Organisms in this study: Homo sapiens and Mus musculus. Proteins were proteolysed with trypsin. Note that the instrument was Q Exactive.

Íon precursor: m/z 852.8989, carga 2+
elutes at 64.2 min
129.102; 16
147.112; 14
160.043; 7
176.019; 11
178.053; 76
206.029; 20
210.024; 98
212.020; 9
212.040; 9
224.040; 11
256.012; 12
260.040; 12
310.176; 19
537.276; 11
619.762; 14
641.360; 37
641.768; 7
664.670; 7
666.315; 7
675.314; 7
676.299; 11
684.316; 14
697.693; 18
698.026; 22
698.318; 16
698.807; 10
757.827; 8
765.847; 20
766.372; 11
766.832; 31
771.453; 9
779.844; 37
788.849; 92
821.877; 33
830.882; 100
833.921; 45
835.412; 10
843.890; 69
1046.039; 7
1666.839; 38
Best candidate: SALQHEKEGYTIYK + a calcium ion in place of two protons (+37.947 Da) (site open)
Chance of being right: 40%
Next best: none in contention
Precursor neutral mass: 1703.783 Da
Peaks accounted for:
ion	m/z
y1	147.112
y2	310.176
b5	537.276
b6	666.315
b11(2+)	641.768
b12(2+)	698.318
b13(2+)	779.844
y1-H2O	129.102
parent-H2O(2+)	843.890